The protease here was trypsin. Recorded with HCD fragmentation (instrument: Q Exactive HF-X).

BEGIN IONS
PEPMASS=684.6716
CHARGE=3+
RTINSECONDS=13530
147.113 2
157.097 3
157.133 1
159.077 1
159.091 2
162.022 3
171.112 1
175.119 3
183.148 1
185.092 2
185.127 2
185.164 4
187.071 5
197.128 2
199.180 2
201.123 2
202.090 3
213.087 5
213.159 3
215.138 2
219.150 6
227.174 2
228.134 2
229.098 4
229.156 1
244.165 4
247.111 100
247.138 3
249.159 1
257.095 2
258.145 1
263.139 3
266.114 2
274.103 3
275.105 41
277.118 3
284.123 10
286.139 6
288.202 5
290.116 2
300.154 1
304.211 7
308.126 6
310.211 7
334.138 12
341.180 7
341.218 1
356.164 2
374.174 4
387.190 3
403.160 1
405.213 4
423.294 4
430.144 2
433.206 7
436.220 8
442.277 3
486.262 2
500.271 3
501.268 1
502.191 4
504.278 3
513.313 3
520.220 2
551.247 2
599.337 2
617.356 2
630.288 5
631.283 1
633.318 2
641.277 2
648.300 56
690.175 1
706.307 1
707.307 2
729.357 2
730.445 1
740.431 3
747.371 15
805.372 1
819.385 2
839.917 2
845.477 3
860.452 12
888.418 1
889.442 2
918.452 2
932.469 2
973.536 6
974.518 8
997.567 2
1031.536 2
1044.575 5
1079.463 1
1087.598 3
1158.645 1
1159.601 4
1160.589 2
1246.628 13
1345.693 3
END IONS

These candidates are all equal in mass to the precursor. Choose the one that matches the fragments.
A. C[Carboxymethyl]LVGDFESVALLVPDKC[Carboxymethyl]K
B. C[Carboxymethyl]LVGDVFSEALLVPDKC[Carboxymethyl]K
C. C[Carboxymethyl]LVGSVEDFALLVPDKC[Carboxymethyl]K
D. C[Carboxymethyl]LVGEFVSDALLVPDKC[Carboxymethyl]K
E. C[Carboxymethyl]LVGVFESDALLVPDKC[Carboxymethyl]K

D (C[Carboxymethyl]LVGEFVSDALLVPDKC[Carboxymethyl]K).

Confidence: very strong, 99%
Peak identities: 147.113: y1, 308.126: y2, 436.220: y3, 551.247: y4, 648.300: y5, 747.371: y6, 860.452: y7, 973.536: y8, 1044.575: y9, 1159.601: y10, 1246.628: y11, 1345.693: y12, 839.917: y15^2, 889.442: y16^2, 275.105: b2, 374.174: b3, 707.307: b6, 1079.463: b10, 290.116: y2-18, 630.288: y5-18, 631.283: y5-17, 729.357: y6-18, 257.095: b2-18, 356.164: b3-18, 247.111: a2, 157.097: internal VG, 157.133: internal AL-28, 159.077: internal GE-28, 185.092: internal PD-28, 185.127: internal AL, 185.164: internal LV-28, 187.071: internal GE, 197.128: internal VP, 199.180: internal LL-28, 213.087: internal PD, 213.159: internal LV, 227.174: internal LL, 274.103: internal SDA, 277.118: internal EF, 286.139: internal VGE, 300.154: internal DAL, 310.211: internal LVP, 334.138: internal GEF, 341.180: internal PDK, 423.294: internal LLVP, 433.206: internal VGEF